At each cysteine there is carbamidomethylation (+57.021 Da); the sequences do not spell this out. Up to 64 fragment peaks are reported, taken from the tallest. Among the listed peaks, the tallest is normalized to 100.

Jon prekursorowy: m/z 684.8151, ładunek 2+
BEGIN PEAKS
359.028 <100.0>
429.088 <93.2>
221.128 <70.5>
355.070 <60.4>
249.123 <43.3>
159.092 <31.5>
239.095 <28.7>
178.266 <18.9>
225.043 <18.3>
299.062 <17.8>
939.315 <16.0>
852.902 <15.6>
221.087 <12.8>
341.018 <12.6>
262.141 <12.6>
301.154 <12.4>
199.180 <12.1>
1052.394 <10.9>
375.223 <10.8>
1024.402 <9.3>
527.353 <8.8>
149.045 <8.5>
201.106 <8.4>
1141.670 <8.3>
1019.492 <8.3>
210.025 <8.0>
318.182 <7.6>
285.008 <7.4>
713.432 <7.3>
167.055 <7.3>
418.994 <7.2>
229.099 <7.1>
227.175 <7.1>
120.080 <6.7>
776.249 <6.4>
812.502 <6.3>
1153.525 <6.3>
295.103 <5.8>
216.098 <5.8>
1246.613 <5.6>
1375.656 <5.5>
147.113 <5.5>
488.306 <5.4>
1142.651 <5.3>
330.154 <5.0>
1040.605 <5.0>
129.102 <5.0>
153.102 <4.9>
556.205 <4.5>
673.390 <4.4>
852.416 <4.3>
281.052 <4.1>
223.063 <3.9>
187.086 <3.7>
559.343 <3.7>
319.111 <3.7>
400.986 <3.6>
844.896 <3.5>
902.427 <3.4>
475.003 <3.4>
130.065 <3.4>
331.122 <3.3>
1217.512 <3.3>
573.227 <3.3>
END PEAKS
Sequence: SQDWFDAWVSK
Conf.: 90%
Other possibilities: none close
Modified residues: none
Monoisotopic mass: 1367.6146 Da
Mass error: +0.8 ppm
Explained intensity: 8%
Bond coverage: 4 of 10
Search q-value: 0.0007
From protein: Oxysterol-binding protein-related protein 6 (Osbpl6, Q8BXR9)
Protein's organism: Mus musculus
Order taken from the database: S1-Q2, F5-S10
Annotated peaks: 120.080 = F immonium | 129.102 = y1-H2O | 147.113 = y1 | 159.092 = W immonium | 216.098 = b2 | 331.122 = b3 | 852.416 = y7 | 1153.525 = y9
Probably mixed in: ILTDIVWPVIAK, charge 2, m/z 684.42; its peaks: 227.175 = b2 | 527.353 = y5 | 713.432 = y6 | 812.502 = y7 | 1040.605 = y9

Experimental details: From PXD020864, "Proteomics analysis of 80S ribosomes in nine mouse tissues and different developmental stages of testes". The sample analysed here came from Mus musculus. Sample details: material: kidney; time: adult; extract: 80S ribosome (monosome) proteins. enzyme=trypsin. Mass spectrometer: Orbitrap Fusion Lumos. Fragmentation method: HCD.